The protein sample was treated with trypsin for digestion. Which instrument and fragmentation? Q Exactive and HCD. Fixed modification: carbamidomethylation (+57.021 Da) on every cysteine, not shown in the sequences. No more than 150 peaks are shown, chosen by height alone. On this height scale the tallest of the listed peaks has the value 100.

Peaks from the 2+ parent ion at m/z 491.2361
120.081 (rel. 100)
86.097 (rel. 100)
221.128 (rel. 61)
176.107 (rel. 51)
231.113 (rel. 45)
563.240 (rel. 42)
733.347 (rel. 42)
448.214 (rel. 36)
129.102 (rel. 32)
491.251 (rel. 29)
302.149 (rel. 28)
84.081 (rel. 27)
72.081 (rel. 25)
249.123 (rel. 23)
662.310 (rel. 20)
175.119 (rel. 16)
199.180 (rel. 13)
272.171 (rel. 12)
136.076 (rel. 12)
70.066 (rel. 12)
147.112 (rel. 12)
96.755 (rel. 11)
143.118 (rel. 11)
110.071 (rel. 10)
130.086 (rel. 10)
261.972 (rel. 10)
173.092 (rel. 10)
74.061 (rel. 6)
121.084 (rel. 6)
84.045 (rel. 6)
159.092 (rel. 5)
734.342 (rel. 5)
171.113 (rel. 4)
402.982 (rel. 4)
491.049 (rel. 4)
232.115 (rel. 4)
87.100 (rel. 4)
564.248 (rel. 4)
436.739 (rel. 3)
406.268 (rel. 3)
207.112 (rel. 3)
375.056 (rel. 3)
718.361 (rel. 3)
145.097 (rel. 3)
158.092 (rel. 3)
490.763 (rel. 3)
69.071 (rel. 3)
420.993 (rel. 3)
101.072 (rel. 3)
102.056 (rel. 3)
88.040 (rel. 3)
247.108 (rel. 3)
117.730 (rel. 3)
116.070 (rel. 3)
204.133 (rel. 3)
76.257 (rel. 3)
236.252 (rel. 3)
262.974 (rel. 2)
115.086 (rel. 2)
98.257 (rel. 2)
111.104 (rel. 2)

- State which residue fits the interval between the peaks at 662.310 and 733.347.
  A gap of 71.037 fits alanine (A), residue mass 71.037.

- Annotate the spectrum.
  120.081 imm(F)
221.128 a2
231.113 b2-H2O
563.240 y5
733.347 y7
448.214 y4
302.149 b3-H2O
72.081 imm(V)
249.123 b2
662.310 y6
175.119 y1
143.118 AV-CO internal
173.092 TA internal
74.061 imm(T)
121.084 imm(F) M+1
84.045 imm(E-H2O)
171.113 AV internal
232.115 b2-H2O M+1
564.248 y5 M+1
145.097 TA-CO internal
158.092 y1-NH3
102.056 imm(E)
88.040 imm(D)

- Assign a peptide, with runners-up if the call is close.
  FTAVDGSER (99%)

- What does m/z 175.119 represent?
  m/z 175.119 is due to y1, that is, the last residue (R), charge 1+.

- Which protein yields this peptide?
  Aminopeptidase (TRIADDRAFT_22803, B3RRX5, Trichoplax adhaerens), residues 124 to 132.

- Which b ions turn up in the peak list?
  b2.